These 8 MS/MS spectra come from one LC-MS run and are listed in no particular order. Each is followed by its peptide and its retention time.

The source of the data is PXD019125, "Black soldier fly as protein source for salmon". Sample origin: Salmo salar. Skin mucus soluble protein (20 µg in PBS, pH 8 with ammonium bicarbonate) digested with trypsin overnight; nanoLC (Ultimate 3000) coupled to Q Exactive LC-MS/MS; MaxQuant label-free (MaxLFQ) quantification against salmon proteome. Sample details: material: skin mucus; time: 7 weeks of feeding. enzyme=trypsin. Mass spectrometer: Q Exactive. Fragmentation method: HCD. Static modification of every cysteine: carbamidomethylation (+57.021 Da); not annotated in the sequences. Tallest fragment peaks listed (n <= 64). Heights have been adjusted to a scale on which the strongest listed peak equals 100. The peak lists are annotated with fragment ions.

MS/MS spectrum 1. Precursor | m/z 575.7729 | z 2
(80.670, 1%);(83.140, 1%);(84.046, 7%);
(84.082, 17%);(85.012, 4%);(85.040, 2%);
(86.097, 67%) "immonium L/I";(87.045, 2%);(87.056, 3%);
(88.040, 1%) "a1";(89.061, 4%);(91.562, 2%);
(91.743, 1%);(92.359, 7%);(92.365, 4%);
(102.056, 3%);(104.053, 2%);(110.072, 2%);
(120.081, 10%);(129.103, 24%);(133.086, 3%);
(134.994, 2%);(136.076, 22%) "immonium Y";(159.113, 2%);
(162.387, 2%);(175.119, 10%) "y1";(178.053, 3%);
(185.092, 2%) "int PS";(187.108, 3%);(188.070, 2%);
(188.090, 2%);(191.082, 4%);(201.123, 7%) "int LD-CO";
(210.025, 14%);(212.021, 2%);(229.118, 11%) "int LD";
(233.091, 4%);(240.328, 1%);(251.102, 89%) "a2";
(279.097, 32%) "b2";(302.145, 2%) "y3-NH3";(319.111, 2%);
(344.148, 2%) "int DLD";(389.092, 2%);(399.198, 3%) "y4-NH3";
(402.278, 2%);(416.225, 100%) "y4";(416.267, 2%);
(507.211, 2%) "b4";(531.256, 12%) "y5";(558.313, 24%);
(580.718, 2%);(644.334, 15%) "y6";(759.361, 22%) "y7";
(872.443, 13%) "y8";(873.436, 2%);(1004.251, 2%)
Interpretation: DYLDLDPSGR
Posterior probability: 99%
tR = 40.7 min

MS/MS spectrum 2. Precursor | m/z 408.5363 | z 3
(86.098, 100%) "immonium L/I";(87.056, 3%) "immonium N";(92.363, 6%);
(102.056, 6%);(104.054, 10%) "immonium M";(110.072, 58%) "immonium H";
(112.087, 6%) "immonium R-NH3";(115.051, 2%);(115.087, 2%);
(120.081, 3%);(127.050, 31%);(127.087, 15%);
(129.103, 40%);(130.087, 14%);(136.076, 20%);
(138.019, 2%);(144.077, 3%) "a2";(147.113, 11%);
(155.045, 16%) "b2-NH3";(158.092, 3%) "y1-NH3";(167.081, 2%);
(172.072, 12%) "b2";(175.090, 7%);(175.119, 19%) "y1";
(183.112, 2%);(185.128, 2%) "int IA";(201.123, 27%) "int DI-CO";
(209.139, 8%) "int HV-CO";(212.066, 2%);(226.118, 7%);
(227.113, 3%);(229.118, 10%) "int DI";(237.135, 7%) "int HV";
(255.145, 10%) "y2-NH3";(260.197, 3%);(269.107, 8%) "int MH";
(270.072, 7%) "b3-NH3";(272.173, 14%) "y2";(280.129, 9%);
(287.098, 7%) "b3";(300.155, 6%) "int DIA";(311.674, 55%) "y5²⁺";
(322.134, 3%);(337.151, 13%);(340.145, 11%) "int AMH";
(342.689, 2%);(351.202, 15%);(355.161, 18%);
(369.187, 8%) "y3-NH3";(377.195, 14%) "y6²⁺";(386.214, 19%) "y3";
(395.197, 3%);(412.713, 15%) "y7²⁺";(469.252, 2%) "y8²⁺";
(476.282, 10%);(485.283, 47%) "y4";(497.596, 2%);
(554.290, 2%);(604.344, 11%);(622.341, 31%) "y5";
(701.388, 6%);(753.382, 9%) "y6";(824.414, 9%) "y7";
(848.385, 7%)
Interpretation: GNDIAMHVNPR
Posterior probability: 99%
tR = 18.0 min

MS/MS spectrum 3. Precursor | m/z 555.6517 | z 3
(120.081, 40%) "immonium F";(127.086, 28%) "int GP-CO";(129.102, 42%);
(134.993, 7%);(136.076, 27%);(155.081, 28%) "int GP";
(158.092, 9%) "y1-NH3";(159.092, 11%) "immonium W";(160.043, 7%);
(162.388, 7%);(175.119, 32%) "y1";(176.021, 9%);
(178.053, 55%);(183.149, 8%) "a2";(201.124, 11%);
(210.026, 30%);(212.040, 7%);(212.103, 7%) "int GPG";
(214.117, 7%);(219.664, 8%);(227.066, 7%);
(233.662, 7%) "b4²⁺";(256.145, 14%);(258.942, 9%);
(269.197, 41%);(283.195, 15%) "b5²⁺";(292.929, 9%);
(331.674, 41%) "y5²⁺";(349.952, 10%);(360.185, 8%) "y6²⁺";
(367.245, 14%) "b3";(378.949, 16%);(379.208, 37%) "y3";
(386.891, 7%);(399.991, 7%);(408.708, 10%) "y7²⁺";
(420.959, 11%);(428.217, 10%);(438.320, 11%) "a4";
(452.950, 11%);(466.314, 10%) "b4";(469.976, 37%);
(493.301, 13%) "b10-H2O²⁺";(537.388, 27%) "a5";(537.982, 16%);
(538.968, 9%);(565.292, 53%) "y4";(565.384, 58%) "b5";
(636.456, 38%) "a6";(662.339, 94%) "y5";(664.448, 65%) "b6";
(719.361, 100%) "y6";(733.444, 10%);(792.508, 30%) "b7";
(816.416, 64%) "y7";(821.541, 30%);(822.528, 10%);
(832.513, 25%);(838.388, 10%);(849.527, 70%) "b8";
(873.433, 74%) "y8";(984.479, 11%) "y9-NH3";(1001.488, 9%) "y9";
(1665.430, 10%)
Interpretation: PLRVVVQGPGPWGFR
Posterior probability: 99%
tR = 40.2 min

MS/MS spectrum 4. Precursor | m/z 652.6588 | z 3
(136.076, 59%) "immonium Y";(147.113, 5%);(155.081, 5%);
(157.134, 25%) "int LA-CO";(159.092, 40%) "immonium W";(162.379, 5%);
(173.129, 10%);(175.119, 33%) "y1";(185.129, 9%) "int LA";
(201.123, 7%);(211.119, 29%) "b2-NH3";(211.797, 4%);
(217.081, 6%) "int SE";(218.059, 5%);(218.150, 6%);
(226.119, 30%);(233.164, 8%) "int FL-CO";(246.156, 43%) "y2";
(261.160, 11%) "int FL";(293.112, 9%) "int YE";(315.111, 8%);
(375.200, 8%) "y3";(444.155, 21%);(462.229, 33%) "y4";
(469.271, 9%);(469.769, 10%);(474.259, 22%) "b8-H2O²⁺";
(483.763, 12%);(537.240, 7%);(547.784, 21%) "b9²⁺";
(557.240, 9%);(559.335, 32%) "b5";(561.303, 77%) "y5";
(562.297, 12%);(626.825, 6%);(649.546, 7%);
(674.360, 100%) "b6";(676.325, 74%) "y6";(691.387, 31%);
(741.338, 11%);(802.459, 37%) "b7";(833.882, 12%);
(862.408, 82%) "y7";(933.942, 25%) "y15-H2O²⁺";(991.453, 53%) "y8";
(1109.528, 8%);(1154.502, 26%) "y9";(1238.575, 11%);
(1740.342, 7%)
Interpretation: ARFLADKYEWDVSEAR
Posterior probability: 99%
tR = 32.1 min

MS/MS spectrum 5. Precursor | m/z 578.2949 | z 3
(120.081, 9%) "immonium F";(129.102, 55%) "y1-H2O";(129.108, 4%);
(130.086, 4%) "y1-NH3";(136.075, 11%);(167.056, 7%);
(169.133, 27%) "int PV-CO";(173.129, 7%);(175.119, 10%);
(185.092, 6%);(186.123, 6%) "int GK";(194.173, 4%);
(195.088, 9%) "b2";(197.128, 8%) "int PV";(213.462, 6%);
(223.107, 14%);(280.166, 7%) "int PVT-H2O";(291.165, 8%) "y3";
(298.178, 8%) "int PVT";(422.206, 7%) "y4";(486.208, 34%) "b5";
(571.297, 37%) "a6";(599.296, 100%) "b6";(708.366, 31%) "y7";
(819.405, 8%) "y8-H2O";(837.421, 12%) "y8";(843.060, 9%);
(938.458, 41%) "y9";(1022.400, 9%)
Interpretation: HGFSGIPVTETGKMGSK
Posterior probability: 99%
tR = 21.7 min

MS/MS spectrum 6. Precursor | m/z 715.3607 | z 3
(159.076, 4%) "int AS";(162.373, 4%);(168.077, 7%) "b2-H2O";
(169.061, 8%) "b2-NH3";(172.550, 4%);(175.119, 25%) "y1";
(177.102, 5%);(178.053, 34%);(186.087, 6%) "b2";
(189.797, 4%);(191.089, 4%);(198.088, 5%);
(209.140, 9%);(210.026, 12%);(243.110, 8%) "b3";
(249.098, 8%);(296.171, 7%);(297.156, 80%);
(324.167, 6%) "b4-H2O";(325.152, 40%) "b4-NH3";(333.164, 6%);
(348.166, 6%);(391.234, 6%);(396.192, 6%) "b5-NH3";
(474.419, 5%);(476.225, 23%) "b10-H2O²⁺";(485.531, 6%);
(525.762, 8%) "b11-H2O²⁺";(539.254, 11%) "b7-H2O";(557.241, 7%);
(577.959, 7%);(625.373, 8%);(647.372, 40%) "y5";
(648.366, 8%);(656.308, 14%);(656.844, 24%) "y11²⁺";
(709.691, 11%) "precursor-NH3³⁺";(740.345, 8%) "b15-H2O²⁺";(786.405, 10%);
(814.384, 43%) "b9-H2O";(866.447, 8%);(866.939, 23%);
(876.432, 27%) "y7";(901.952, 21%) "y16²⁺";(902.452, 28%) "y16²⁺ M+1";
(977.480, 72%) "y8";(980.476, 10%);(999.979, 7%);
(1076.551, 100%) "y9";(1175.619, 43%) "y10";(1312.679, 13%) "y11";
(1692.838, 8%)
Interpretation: QGGVASGFQHVVTNDMNVKR
Posterior probability: 99%
tR = 27.6 min

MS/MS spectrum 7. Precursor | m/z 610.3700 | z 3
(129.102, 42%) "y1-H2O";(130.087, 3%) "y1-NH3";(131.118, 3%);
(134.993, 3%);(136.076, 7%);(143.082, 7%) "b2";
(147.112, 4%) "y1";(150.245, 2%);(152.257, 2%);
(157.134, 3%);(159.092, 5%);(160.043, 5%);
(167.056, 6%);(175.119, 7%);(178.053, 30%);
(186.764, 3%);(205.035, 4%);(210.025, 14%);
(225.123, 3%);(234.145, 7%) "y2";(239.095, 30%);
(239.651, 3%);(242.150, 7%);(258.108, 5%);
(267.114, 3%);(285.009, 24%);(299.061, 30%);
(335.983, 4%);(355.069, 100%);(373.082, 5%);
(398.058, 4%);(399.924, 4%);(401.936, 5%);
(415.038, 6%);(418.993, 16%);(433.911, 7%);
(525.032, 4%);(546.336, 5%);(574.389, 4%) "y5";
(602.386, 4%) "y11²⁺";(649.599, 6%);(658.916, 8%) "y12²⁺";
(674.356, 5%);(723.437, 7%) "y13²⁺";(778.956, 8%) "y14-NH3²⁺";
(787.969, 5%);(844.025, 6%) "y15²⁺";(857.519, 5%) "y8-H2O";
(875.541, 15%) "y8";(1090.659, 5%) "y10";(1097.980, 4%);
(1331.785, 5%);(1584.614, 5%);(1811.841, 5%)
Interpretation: AALQELLSKGMIKLVSK
Posterior probability: 99%
tR = 45.6 min

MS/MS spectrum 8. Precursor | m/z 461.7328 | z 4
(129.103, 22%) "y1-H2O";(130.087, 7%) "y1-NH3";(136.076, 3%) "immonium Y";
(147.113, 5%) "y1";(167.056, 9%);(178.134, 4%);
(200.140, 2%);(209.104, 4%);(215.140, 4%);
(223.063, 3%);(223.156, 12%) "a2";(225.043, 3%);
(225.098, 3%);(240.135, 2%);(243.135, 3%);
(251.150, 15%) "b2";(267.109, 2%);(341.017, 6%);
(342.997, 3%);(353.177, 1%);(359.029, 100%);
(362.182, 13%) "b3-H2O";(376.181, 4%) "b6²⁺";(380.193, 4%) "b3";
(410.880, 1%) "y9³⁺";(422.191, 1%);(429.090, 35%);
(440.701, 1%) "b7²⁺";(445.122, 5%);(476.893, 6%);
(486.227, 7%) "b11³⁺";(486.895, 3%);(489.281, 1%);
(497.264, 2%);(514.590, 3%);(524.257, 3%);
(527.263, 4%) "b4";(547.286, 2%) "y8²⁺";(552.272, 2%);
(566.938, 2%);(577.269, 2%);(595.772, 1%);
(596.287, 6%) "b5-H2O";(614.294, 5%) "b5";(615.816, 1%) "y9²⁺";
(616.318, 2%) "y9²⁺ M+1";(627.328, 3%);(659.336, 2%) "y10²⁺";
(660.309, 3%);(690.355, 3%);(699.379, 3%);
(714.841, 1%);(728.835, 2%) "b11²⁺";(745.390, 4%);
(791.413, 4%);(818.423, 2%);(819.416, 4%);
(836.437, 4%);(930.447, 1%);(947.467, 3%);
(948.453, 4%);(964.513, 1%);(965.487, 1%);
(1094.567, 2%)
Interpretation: HLEFSHEQYRELQK
Posterior probability: 99%
tR = 18.4 min